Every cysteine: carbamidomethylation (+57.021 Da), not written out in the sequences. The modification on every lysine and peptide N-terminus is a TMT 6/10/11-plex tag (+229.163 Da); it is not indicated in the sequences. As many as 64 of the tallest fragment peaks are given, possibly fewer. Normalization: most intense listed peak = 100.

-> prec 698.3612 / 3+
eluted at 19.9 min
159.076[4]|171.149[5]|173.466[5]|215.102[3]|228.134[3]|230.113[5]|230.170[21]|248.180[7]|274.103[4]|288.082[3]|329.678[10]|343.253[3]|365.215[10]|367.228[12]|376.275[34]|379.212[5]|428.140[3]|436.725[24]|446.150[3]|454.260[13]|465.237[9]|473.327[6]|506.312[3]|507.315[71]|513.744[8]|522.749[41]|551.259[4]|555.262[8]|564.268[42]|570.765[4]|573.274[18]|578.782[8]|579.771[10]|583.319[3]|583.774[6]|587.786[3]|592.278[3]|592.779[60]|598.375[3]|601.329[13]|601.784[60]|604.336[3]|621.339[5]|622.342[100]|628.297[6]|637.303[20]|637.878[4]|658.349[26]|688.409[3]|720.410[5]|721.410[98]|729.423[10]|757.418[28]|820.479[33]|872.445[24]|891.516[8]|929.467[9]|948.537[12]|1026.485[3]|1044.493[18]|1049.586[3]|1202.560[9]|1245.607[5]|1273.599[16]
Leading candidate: HSFGVN(deam)GDTGAVVDMK
Chance of being right: 99%
Modified residues: deamidation on N6 | Elemental formula: C85[13C]8H147N21[15N]2O29S | Calculated monoisotopic mass: 2092.0665 Da | Explained intensity: 89% | Bonds covered: 15 of 15 | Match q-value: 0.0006 | Neutral mass: 2092.062 Da
Assignments:
m/z 622.342: y3
m/z 721.410: y4
m/z 507.315: y2
m/z 601.784: b10++
m/z 592.779: b10-H2O++
m/z 564.268: b9-H2O++
m/z 522.749: b8++
m/z 376.275: y1
m/z 820.479: y5
m/z 757.418: b5
m/z 658.349: b4
m/z 436.725: b6++
m/z 872.445: b6
m/z 230.170: tag ion
m/z 637.303: b11++
m/z 573.274: b9++
m/z 1044.493: b8
m/z 1273.599: b11
m/z 601.329: b3
m/z 454.260: b2
m/z 367.228: b1
m/z 948.537: y7
m/z 329.678: b4++
m/z 729.423: a5
m/z 1202.560: b10
m/z 465.237: b7++
m/z 929.467: b7
m/z 891.516: y6
m/z 513.744: b8-H2O++
m/z 628.297: b11-H2O++
m/z 379.212: b5++
m/z 230.113: int(TGA)
m/z 1245.607: a11
m/z 274.103: int(GDT)
m/z 159.076: int(TG)
m/z 288.082: int(N(deam)GD)
m/z 215.102: int(VN(deam))
m/z 583.319: b3-H2O
m/z 1049.586: y8
m/z 228.134: int(GAV)
m/z 1026.485: b8-H2O
m/z 604.336: y3-H2O

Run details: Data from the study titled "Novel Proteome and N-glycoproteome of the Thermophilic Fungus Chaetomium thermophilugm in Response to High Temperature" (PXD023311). Species sampled: Thermochaetoides thermophila. Conditions of this sample: strain: CGMCC 3.17990; material: mycelium; medium: CCM medium; time: 3 days growth; temperature: 30, 50 and 55 °C mixed in one TMT set; fraction: 11. The proteins were cleaved with trypsin. Instrument: Q Exactive Plus (fragmentation by HCD).